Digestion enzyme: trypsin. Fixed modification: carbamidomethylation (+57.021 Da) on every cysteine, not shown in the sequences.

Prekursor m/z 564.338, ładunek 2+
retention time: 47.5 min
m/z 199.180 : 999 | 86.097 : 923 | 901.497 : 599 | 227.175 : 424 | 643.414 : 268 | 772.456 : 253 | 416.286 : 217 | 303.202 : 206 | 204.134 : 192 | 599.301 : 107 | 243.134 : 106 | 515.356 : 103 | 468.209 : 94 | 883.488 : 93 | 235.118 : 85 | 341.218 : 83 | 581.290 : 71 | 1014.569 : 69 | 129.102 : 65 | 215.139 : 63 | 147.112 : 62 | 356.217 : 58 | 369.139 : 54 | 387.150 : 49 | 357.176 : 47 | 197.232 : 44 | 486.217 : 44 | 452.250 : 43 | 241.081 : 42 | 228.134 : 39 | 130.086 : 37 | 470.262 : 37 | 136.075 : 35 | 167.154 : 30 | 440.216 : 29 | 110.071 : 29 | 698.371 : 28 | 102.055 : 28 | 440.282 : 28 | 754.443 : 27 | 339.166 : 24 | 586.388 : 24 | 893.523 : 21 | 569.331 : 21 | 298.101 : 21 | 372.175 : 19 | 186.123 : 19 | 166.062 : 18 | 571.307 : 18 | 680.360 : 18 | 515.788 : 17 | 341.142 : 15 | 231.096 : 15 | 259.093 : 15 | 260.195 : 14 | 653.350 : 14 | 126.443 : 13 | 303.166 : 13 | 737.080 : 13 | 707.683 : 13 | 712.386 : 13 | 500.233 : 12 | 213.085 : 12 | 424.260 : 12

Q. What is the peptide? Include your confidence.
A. LLEEGAVLVGK
Match probability: 99%

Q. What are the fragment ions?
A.
- y1, 147.11
- y2, 204.13
- y3, 303.20
- y4, 416.29
- y5, 515.36
- y6, 586.39
- y7, 643.41
- y8, 772.46
- y9, 901.50
- b2, 227.18
- b3, 356.22
- b7, 712.39
- y1-H2O, 129.10
- y1-NH3, 130.09
- y2-H2O, 186.12
- y8-H2O, 754.44
- y9-H2O, 883.49
- a2, 199.18
- int LE-CO, 215.14
- int GAV, 228.13
- int EE-CO, 231.10
- int EE-H2O, 241.08
- int LE, 243.13
- int EE, 259.09
- int GAVL, 341.22
- int EGAV, 357.18
- int LEE, 372.18
- int EEGA, 387.15
- Imm-L/I, 86.10
- Imm-E, 102.06

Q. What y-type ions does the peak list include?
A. y1, y2, y3, y4, y5, y6, y7, y8 and y9.

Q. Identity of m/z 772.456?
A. m/z 772.456 corresponds to y8, i.e. the last 8 residues (EGAVLVGK), charge 1+.